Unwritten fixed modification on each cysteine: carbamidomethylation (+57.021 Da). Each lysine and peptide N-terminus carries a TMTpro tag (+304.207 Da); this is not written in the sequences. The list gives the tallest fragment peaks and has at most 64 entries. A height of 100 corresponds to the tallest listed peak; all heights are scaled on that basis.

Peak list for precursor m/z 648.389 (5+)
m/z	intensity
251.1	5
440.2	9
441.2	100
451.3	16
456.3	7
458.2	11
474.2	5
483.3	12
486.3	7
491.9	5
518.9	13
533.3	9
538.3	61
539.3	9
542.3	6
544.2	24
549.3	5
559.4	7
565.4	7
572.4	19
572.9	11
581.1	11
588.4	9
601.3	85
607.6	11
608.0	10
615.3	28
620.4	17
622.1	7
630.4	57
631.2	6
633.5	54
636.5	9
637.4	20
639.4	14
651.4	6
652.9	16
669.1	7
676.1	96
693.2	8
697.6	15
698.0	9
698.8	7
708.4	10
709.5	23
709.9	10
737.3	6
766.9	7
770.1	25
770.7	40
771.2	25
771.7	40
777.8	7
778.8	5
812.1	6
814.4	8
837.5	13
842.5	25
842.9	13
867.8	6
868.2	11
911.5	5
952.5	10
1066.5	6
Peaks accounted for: 451.3: y1; 483.3: b3^2; 533.3: b2; 538.3: y2; 539.3: y2 isotope; 588.4: b5^2; 608.0: y11^3; 620.4: y3-NH3; 637.4: y3; 652.9: b6^2; 708.4: y4; 709.5: b7^2; 837.5: y5; 842.5: y10^2; 952.5: y6
Matches: {"LDKPLEIHGEKIDEAVSK": "confident, 99%"}
Formula: C121[13C]28H249N27[15N]8O42 | Calculated monoisotopic mass: 3236.9127 Da | From protein: Conserved membrane protein in copper uptake, YcnI (KY5_3980, A0A291QBQ3) | Location: 91-108 | Stretches of unproven order: L1-D2, P4-L5, G9-I12

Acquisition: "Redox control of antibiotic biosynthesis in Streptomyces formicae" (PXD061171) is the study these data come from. Species: Streptomyces formicae. Enzyme used for proteolysis: trypsin. Mass spectrometer: Orbitrap Eclipse. Fragmentation method: CID. Low-resolution MS/MS; allow 0.5 m/z on fragment masses.